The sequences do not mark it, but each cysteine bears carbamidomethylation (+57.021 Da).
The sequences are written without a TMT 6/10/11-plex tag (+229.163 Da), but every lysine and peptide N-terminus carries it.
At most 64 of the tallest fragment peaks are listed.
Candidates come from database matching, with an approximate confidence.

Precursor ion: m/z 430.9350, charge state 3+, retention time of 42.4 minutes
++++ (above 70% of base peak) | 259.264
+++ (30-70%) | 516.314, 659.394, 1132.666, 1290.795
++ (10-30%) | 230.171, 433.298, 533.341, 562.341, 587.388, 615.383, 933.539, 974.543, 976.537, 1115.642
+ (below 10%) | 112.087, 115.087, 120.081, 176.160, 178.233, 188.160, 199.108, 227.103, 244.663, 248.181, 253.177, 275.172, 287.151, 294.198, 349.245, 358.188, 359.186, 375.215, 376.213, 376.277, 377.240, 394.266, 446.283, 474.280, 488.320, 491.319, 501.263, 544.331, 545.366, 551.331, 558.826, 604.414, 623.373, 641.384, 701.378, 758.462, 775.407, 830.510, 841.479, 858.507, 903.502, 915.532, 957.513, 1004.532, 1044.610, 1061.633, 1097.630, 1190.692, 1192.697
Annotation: y1 +K (376.28) | y2 +G (433.30) | y3 +E (562.34) | y4 +P (659.39) | y5 +V (758.46) | b1 +F (377.24) | b2 +R (533.34) | b5 +VPE (858.51) | b6 +G (915.53) | y3-H2O (544.33) | y4-H2O (641.38) | b2-NH3 (516.31) | b3-NH3 (615.38) | b5-NH3 (841.48) | a1 (349.25) | a3 (604.41) | a5 (830.51) | precursor (1290.80) | Imm-R-NH3 (112.09) | Imm-F (120.08) | cleaved tag (230.17)
Best match: FRVPEGK, near certain, 99%
Mods: only the fixed ones
Precursor mass error: -2.3 ppm
Cleavages seen: 6 of 6
Protein: Glutamate--tRNA ligase (gltX, P22250)
Position in protein: 157-163
Taxon: Bacillus subtilis

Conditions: The material is from Bacillus subtilis PY79. Proteins were proteolysed with trypsin. Note that the instrument was Orbitrap Fusion.